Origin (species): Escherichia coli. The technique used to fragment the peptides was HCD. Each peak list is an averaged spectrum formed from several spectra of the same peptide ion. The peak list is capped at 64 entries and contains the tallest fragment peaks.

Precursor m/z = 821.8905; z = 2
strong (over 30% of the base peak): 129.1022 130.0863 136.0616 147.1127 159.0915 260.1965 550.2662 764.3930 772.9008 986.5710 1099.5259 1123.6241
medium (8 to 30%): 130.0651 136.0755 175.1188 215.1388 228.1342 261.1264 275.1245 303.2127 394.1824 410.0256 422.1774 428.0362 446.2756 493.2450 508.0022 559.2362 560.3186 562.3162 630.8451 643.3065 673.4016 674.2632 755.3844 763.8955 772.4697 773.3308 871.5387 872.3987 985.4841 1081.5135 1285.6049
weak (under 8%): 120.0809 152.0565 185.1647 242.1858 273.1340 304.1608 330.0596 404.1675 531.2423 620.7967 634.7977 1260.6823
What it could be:
1. TS[Phospho]NHHDVVLNWLK 0.65
2. T[Phospho]SNHHDVVLNWLK 0.35
The site of the modification is ambiguous.
Protein: Peroxiredoxin Bcp (bcp, P0AE52) | Protein's organism: Escherichia coli
Annotated peaks, assuming the first: 147.1127: y1 +K; 260.1965: y2 +L; 446.2756: y3 +W; 560.3186: y4 +N; 673.4016: y5 +L; 772.4697: y6 +V; 871.5387: y7 +V; 986.5710: y8 +D; 1123.6241: y9 +H; 562.3162: y9++; 1260.6823: y10 +H; 630.8451: y10++; 129.1022: y1-H2O; 130.0863: y1-NH3; 242.1858: y2-H2O; 422.1774: b4-H3PO4; 559.2362: b5-H3PO4; 674.2632: b6-H3PO4; 773.3308: b7-H3PO4; 872.3987: b8-H3PO4; 985.4841: b9-H3PO4; 493.2450: b9-H3PO4++; 1099.5259: b10-H3PO4; 550.2662: b10-H3PO4++; 1285.6049: b11-H3PO4; 643.3065: b11-H3PO4++; 772.9008: precursor-H3PO4++; 228.1342: internal LN; 275.1245: internal HH; 159.0915: imm W